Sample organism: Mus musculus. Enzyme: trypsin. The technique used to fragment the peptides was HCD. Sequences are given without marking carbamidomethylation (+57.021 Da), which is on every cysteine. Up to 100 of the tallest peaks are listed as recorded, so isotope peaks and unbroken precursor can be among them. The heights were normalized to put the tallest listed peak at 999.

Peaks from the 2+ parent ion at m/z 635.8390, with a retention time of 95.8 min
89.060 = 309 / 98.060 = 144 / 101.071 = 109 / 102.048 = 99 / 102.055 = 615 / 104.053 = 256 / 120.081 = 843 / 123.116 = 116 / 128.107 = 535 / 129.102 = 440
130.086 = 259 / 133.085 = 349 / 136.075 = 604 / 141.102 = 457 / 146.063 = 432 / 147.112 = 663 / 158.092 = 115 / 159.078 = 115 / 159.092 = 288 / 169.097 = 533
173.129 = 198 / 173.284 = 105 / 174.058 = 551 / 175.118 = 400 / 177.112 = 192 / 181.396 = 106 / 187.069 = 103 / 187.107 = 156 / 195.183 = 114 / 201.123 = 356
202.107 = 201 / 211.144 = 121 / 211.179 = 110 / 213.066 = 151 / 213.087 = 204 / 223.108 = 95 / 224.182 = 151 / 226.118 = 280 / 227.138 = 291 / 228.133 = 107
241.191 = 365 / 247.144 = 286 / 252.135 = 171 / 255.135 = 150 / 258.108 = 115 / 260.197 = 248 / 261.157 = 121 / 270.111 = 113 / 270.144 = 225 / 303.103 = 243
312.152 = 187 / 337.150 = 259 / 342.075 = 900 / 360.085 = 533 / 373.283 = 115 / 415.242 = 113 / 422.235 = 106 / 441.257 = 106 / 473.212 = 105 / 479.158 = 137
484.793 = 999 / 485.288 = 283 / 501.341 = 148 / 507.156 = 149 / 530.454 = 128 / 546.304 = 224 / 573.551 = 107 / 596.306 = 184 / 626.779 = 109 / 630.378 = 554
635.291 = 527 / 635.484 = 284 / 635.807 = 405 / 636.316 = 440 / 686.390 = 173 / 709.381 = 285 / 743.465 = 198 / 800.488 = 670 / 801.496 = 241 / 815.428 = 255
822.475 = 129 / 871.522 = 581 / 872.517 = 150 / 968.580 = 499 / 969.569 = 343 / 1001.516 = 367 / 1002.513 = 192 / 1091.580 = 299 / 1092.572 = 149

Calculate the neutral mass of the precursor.
Multiplying (m/z − 1.00728) by 2 gives a neutral mass of 1269.663 Da.

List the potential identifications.
[Acetyl]-MEPAGLEQILK
Certainty: 99%
Also possible: none

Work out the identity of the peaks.
m/z 147.112: y1
m/z 260.197: y2
m/z 373.283: y3
m/z 501.341: y4
m/z 630.378: y5
m/z 743.465: y6
m/z 800.488: y7
m/z 871.522: y8
m/z 968.580: y9
m/z 484.793: y9^2
m/z 174.058: b1
m/z 303.103: b2
m/z 129.102: y1-18
m/z 130.086: y1-17
m/z 146.063: a1
m/z 226.118: int PAG
m/z 596.306: int PAGLEQ
m/z 101.071: imm. Q
m/z 102.055: imm. E
m/z 104.053: imm. M
m/z 801.496: y7 M+1

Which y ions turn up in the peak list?
y1, y2, y3, y4, y5, y6, y7, y8 and y9.

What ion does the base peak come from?
m/z 484.793 is due to y9^2, that is, the last 9 residues (PAGLEQILK), charge 2+.